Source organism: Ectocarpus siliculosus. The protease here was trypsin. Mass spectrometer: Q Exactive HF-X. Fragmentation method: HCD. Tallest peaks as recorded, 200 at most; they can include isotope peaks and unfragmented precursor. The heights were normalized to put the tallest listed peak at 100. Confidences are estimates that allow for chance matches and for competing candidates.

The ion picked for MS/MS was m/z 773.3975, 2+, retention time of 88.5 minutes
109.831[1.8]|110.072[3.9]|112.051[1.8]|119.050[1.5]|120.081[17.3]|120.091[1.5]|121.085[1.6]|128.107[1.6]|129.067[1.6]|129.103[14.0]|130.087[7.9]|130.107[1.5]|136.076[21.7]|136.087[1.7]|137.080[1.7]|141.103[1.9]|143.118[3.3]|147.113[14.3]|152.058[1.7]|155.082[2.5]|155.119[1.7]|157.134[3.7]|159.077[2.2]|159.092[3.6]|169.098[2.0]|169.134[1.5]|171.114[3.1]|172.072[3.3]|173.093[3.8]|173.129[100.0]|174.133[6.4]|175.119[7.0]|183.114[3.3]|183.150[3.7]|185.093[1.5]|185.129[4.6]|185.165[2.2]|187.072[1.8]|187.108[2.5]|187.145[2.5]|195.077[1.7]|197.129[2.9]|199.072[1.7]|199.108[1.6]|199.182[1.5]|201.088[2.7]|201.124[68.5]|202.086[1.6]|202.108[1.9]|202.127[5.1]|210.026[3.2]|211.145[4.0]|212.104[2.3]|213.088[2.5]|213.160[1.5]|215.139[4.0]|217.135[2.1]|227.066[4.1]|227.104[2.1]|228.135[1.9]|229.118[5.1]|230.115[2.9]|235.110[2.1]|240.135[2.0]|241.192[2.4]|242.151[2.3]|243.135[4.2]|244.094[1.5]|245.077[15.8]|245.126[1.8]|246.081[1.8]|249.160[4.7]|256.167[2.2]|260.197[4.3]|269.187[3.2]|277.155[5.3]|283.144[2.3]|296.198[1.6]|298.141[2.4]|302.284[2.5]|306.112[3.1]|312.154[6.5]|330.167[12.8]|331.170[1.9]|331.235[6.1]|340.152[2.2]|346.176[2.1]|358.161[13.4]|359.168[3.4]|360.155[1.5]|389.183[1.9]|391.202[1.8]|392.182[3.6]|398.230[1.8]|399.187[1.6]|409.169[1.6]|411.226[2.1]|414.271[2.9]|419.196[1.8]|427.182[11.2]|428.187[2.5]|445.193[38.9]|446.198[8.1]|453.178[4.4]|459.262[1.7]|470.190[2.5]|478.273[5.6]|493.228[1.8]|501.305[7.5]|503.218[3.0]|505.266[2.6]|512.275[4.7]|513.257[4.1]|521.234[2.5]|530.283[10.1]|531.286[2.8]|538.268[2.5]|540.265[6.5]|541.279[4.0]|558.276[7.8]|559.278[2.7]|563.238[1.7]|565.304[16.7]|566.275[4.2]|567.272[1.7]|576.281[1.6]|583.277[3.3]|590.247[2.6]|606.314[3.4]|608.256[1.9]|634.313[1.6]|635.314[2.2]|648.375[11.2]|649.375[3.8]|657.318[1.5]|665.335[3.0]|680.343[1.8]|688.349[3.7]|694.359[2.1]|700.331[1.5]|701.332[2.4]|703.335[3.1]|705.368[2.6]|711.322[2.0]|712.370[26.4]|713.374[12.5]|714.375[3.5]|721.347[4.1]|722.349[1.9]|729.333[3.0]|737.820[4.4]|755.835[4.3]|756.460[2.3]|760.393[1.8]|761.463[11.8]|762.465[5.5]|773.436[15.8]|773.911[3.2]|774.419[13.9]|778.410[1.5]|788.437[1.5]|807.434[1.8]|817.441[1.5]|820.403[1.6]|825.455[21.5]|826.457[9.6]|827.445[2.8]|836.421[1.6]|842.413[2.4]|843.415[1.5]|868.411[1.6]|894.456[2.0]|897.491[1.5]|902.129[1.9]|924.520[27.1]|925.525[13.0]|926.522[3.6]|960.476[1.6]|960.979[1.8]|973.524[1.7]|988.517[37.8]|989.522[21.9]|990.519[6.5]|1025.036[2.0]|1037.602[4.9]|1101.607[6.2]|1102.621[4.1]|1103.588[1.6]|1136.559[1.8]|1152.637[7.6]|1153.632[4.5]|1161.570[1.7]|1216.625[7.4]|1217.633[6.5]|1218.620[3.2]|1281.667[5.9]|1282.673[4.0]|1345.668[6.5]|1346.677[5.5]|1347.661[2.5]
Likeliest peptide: SLEDIYLFSM(ox)AIK
Estimated confidence: almost certain
Modified residues: oxidation on M10
Theoretical neutral mass: 1544.7796 Da
Mass error: +0.5 ppm
Matched intensity: 71%
Residues whose order the peaks leave open: S1-L2
Assignments:
immonium F	120.081
immonium F isotope	121.085
y1-H2O	129.103
y1-NH3	130.087
y1-H2O isotope	130.107
immonium Y	136.076
immonium Y isotope	137.080
y1	147.113
internal-AI-CO	157.134
a2	173.129
a2 isotope	174.133
b2-H2O	183.114
internal-AI	185.129
b2	201.124
b2 isotope	202.127
internal-LE-CO	215.139
internal-ED-H2O	227.066
internal-DI	229.118
internal-FS	235.110
internal-LE	243.135
internal-ED	245.077
internal-ED isotope	246.081
internal-IY-CO	249.160
y2	260.197
internal-IY	277.155
internal-SM(ox)A	306.112
b3-H2O	312.154
b3	330.167
b3 isotope	331.170
y3	331.235
internal-LED-H2O	340.152
internal-LED	358.161
internal-LED isotope	359.168
internal-DIY	392.182
y4-CH4SO	414.271
internal-SM(ox)AI	419.196
b4-H2O	427.182
b4-H2O isotope	428.187
b4	445.193
b4 isotope	446.198
internal-FSM(ox)A	453.178
y4	478.273
y5-CH4SO	501.305
internal-DIYL	505.266
a5	530.283
a5 isotope	531.286
b5-H2O	540.265
b5	558.276
b5 isotope	559.278
y5	565.304
y6-CH4SO	648.375
y6-CH4SO isotope	649.375
y6-H2O	694.359
b6-H2O	703.335
y6	712.370
y6 isotope	713.374
y6 2nd isotope	714.375
b6	721.347
b6 isotope	722.349
y7-H2O	807.434
y7	825.455
y7 isotope	826.457
y8-CH4SO	924.520
y8-CH4SO isotope	925.525
y8-CH4SO 2nd isotope	926.522
y8	988.517
y8 isotope	989.522
y8 2nd isotope	990.519
y9-CH4SO	1037.602
y9	1101.607
y10-CH4SO	1152.637
y10-CH4SO isotope	1153.632
y10	1216.625
y10 isotope	1217.633
y11-CH4SO	1281.667
y11-CH4SO isotope	1282.673
y11	1345.668
y11 isotope	1346.677